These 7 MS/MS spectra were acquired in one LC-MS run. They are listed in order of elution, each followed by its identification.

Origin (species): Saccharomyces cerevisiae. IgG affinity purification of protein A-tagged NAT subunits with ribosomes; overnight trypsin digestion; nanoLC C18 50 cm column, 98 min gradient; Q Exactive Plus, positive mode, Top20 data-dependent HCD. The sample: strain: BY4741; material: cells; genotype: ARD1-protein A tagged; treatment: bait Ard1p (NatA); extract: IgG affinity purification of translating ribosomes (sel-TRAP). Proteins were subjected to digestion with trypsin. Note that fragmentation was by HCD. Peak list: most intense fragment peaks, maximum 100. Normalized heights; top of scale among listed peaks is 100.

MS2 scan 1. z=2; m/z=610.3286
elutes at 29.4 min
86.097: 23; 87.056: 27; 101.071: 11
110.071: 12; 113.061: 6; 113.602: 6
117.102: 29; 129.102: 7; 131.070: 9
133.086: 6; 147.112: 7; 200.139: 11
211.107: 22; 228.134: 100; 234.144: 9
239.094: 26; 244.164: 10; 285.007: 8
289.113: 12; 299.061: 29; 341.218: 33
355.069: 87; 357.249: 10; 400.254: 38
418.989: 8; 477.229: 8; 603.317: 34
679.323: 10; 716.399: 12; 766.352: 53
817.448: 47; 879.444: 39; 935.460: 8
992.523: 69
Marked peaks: 147.112 is y_1; 234.144 is y_2; 477.229 is y_4; 679.323 is y_6; 766.352 is y_7; 879.444 is y_8; 992.523 is y_9; 228.134 is b_2; 341.218 is b_3; 129.102 is y_1-H2O; 211.107 is b_2-NH3; 200.139 is a_2; 86.097 is imm. L/I; 101.071 is imm. Q
Top candidate: VQLLSTTQDSK
Posterior probability: 0.99
Not ruled out: none
Molecular formula: C51H90N14O20 | Species: Saccharomyces cerevisiae

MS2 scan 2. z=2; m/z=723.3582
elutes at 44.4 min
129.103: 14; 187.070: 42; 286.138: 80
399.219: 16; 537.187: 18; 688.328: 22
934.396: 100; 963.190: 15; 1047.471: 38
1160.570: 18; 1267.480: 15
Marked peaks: 934.396 is y_8; 1047.471 is y_9; 1160.570 is y_10; 187.070 is b_2; 286.138 is b_3; 399.219 is b_4
Top candidate: DAVILGNAEMQER
Posterior probability: 0.90
Not ruled out: none
Molecular formula: C59H100N18O22S | Species: Saccharomyces cerevisiae

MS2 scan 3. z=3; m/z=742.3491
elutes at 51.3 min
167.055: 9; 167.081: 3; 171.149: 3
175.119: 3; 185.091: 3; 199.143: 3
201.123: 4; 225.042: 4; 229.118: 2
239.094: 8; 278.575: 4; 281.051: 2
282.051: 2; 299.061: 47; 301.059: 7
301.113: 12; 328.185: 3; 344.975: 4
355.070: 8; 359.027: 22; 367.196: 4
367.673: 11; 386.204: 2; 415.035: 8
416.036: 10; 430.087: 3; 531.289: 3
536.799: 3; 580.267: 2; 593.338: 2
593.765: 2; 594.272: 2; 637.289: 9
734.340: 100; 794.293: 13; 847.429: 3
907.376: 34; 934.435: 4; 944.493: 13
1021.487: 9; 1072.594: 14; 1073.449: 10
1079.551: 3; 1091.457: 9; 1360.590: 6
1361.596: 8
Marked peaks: 175.119 is y_1; 580.267 is y_6; 637.289 is y_7; 734.340 is y_8; 367.673 is y_8^2; 847.429 is y_9; 1021.487 is y_11; 794.293 is b_6; 907.376 is b_7; 1091.457 is b_9; 1073.449 is b_9-H2O; 593.765 is b_10-H2O^2; 1360.590 is b_12-H2O; 167.081 is int PS-H2O; 185.091 is int PS; 201.123 is int SI; 229.118 is int DL; 594.272 is b_10-H2O^2 M+1; 1361.596 is b_12-H2O M+1
Top candidate: ERDDYDLPSISSLPGSSSGSR
Posterior probability: 0.90
Not ruled out: none
Molecular formula: C91H145N27O38 | Species: Saccharomyces cerevisiae

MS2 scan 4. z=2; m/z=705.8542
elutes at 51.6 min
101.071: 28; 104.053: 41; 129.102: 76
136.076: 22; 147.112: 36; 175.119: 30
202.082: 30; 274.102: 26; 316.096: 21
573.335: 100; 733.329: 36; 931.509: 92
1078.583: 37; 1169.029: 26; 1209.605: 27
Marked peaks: 175.119 is y_1; 573.335 is y_5; 1078.583 is y_10; 202.082 is b_2; 316.096 is b_3-NH3; 104.053 is imm. M
Top candidate: NSMFGSTIPSTLR
Posterior probability: 0.90
Not ruled out: none
Molecular formula: C60H99N17O20S | Species: Saccharomyces cerevisiae

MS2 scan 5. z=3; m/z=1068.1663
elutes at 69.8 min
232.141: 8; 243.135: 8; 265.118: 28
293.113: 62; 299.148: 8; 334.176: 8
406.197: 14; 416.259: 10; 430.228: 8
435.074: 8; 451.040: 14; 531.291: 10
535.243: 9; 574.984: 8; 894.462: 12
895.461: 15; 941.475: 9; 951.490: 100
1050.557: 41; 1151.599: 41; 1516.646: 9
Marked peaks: 232.141 is y_2; 416.259 is y_4; 531.291 is y_5; 894.462 is y_8; 951.490 is y_9; 1050.557 is y_10; 1151.599 is y_11; 293.113 is b_2; 406.197 is b_3; 535.243 is b_4; 265.118 is a_2; 243.135 is int EI
Top candidate: YEIEYTSDEKPYSMDSLTVGSYLDLAGR
Posterior probability: 0.90
Not ruled out: none
Molecular formula: C141H212N32O51S | Species: Saccharomyces cerevisiae

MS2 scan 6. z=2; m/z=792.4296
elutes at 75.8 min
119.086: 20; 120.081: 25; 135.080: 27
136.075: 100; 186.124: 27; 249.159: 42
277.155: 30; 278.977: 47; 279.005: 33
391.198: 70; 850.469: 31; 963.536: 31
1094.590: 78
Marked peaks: 850.469 is y_7; 1094.590 is y_9; 277.155 is b_2; 391.198 is b_3; 249.159 is a_2; 120.081 is imm. F; 136.075 is imm. Y
Top candidate: YLNVMLFNDLITK
Posterior probability: 0.90
Not ruled out: none
Molecular formula: C74H118N16O20S | Species: Saccharomyces cerevisiae

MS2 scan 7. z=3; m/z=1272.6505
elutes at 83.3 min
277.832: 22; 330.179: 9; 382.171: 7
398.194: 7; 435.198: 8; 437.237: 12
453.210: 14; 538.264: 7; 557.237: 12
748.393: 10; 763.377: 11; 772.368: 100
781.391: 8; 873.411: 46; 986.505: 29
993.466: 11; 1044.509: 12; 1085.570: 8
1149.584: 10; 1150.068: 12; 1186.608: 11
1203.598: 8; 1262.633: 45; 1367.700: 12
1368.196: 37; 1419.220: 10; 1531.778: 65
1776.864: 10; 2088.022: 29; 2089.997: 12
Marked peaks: 538.264 is y_4; 772.368 is y_6; 873.411 is y_7; 986.505 is y_8; 1085.570 is y_9; 1186.608 is y_10; 1531.778 is y_13; 1776.864 is y_15; 2088.022 is y_18; 1044.509 is y_18^2; 1149.584 is y_20^2; 1262.633 is y_22^2; 1367.700 is y_24^2; 781.391 is b_7; 330.179 is b_3-H2O; 763.377 is b_7-H2O; 437.237 is int PIPE; 453.210 is int SFFA; 557.237 is int PVDNM; 1368.196 is y_24^2 M+1
Top candidate: ISFFAQSLSTPIPEPLPVDNMPTFTVLTPHYAER
Posterior probability: 0.90
Not ruled out: none
Molecular formula: C177H267N41O51S